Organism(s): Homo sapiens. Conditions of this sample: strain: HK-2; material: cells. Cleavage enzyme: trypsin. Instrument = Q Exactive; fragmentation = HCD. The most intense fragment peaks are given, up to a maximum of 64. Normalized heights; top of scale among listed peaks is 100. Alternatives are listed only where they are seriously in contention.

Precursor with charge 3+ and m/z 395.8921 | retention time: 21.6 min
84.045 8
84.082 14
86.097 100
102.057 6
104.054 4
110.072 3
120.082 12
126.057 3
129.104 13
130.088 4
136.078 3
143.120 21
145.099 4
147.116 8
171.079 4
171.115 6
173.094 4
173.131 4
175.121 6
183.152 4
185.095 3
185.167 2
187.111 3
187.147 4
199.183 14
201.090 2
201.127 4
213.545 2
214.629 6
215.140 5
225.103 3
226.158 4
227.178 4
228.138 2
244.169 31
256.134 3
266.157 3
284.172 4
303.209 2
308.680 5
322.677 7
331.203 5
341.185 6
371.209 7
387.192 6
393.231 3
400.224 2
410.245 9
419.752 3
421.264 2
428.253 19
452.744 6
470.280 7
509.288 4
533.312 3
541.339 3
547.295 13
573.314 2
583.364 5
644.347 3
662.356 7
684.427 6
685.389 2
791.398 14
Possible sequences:
#1 ESIATTLVSHK (moderate, 80%)
Measured neutral mass: 1184.654 Da
Peak assignments:
84.045 8 E-H2O immonium
84.082 14 K-NH3 immonium
86.097 100 L/I immonium
102.057 6 a1
104.054 4 unknown
110.072 3 H immonium
120.082 12 unknown
126.057 3 unknown
129.104 13 y1-H2O
130.088 4 y1-NH3
136.078 3 unknown
143.120 21 unknown
145.099 4 unknown
147.116 8 y1
171.079 4 unknown
171.115 6 unknown
173.094 4 unknown
173.131 4 unknown
175.121 6 unknown
183.152 4 unknown
185.095 3 unknown
185.167 2 unknown
187.111 3 unknown
187.147 4 unknown
199.183 14 unknown
201.090 2 unknown
201.127 4 unknown
213.545 2 unknown
214.629 6 unknown
215.140 5 unknown
225.103 3 unknown
226.158 4 unknown
227.178 4 unknown
228.138 2 unknown
244.169 31 unknown
256.134 3 unknown
266.157 3 unknown
284.172 4 y2
303.209 2 unknown
308.680 5 unknown
322.677 7 unknown
331.203 5 unknown
341.185 6 unknown
371.209 7 y3
387.192 6 unknown
393.231 3 y7++
400.224 2 unknown
410.245 9 unknown
419.752 3 y8-H2O++
421.264 2 unknown
428.253 19 unknown
452.744 6 unknown
470.280 7 y4
509.288 4 unknown
533.312 3 unknown
541.339 3 unknown
547.295 13 unknown
573.314 2 unknown
583.364 5 y5
644.347 3 unknown
662.356 7 unknown
684.427 6 unknown
685.389 2 unknown
791.398 14 unknown